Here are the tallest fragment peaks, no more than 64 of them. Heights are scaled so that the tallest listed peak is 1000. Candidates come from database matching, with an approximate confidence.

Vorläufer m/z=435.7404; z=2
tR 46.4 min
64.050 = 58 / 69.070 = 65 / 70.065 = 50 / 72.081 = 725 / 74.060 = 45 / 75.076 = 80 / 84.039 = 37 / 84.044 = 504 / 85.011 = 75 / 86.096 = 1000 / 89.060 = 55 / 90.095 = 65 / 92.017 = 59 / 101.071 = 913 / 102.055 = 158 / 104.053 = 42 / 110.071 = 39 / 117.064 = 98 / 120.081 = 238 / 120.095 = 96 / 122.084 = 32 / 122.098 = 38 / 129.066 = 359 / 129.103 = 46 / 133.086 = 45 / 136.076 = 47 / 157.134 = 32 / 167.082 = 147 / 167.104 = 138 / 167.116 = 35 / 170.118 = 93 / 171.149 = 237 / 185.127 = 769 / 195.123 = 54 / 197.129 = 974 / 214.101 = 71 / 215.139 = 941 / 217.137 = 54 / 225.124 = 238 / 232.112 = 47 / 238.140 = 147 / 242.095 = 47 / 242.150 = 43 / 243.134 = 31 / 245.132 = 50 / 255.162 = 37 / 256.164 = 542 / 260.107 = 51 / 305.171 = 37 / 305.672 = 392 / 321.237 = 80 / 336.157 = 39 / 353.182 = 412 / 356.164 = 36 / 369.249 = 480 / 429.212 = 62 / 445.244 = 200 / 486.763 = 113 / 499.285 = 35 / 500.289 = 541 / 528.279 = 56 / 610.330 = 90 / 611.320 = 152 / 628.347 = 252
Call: EIQMLAR(+10.01) (0.99)
Elemental formula: C30[13C]6H65N7[15N]4O11S
Error: -0.7 ppm
Intensity explained: 57%
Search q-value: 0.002
Residues whose order the peaks leave open: E1-I2
Annotation:
- E-H2O immonium, 84.044
- L/I immonium, 86.096
- Q immonium, 101.071
- a1, 102.055
- M immonium, 104.053
- y1-H2O, 167.116
- y1, 185.127
- a2, 215.139
- internal-ML-CO, 217.137
- b2-H2O, 225.124
- internal-QM-CO, 232.112
- internal-IQ, 242.150
- b2, 243.134
- internal-ML, 245.132
- y2, 256.164
- internal-QM, 260.107
- b3-H2O, 353.182
- y3, 369.249
- y4, 500.289
- y5-NH3, 611.320
- y5, 628.347

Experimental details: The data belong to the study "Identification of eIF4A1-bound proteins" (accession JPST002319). The sample is from Homo sapiens. SILAC labelling (light naive, heavy SBP-eIF4A1); streptavidin pulldown from lysates; pulldowns pooled; LC-MS/MS on Q Exactive. Conditions of this sample: strain: HEK293; material: cells; extract: streptavidin pulldown; silac mix: light naive cells vs heavy SBP-tagged eIF4A1-expressing cells. The protease here was trypsin. The experiment used Q Exactive as its mass spectrometer.